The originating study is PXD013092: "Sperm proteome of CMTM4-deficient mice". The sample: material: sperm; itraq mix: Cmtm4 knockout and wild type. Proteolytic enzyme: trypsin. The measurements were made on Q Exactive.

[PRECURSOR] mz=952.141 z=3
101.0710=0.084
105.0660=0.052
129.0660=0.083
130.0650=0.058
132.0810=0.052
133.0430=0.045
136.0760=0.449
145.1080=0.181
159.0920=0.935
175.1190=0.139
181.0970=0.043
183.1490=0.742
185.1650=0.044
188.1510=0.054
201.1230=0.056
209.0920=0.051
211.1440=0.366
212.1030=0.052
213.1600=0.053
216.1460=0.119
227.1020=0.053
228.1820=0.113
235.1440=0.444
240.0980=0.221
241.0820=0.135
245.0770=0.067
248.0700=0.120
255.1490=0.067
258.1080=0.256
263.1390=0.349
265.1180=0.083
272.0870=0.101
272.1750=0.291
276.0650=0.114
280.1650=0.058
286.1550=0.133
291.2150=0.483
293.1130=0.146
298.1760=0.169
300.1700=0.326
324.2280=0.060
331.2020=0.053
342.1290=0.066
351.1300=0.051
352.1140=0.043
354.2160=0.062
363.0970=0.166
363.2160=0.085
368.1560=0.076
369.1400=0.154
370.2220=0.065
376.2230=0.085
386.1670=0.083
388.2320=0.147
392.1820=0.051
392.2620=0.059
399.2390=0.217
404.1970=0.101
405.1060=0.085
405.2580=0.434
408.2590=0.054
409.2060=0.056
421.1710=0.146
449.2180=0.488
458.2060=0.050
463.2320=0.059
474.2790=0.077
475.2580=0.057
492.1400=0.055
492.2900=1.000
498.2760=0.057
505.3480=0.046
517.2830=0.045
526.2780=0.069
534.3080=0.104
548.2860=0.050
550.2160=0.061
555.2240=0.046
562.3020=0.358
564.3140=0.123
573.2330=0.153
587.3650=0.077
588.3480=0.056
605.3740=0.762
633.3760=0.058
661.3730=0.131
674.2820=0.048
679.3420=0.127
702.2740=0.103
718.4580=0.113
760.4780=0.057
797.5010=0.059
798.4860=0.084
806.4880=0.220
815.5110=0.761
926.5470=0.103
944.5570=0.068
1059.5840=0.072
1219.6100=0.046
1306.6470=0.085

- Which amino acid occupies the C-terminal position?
  K = lysine.

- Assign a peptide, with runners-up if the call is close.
  YVWLVYEQEQPLSC(cam)DEPILSNK(itraq4) (confidence 0.99)

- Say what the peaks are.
  101.0710 (immonium Q), 133.0430 (immonium C(cam)), 136.0760 (immonium Y), 145.1080 (whole tag), 159.0920 (immonium W), 183.1490 (internal-PL-CO), 185.1650 (internal-LV-CO), 201.1230 (internal-LS), 209.0920 (internal-EP-H2O), 211.1440 (internal-PL), 213.1600 (internal-LV), 227.1020 (internal-EP), 235.1440 (a2), 240.0980 (internal-EQ-H2O), 245.0770 (internal-DE), 248.0700 (internal-SC(cam)), 258.1080 (internal-EQ), 263.1390 (b2), 265.1180 (internal-YE-CO), 272.1750 (internal-WL-CO), 276.0650 (internal-C(cam)D), 280.1650 (internal-PLS-H2O), 286.1550 (internal-VW), 291.2150 (y1), 293.1130 (internal-YE), 298.1760 (internal-PLS), 300.1700 (internal-WL), 324.2280 (internal-PIL), 342.1290 (internal-DEP), 363.0970 (internal-SC(cam)D), 368.1560 (internal-QEQ-H2O), 376.2230 (internal-LVY), 386.1670 (internal-QEQ), 388.2320 (y2-NH3), 392.1820 (internal-VYE), 399.2390 (internal-VWL), 405.1060 (internal-C(cam)DE), 405.2580 (y2), 408.2590 (y6++), 421.1710 (internal-YEQ), 449.2180 (b3), 458.2060 (internal-PLSC(cam)), 474.2790 (y3-H2O), 492.1400 (internal-SC(cam)DE), 492.2900 (y3), 534.3080 (a4), 550.2160 (internal-YEQE), 562.3020 (b4), 573.2330 (internal-PLSC(cam)D), 587.3650 (y4-H2O), 588.3480 (y4-NH3), 605.3740 (y4), 633.3760 (a5), 661.3730 (b5), 702.2740 (internal-PLSC(cam)DE), 718.4580 (y5), 797.5010 (y6-H2O), 798.4860 (y6-NH3), 815.5110 (y6), 926.5470 (y7-H2O), 944.5570 (y7), 1059.5840 (y8), 1219.6100 (y9), 1306.6470 (y10)

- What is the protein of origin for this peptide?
  Phosphatidylethanolamine-binding protein 1 (Pebp1, P70296), residues 120 to 141.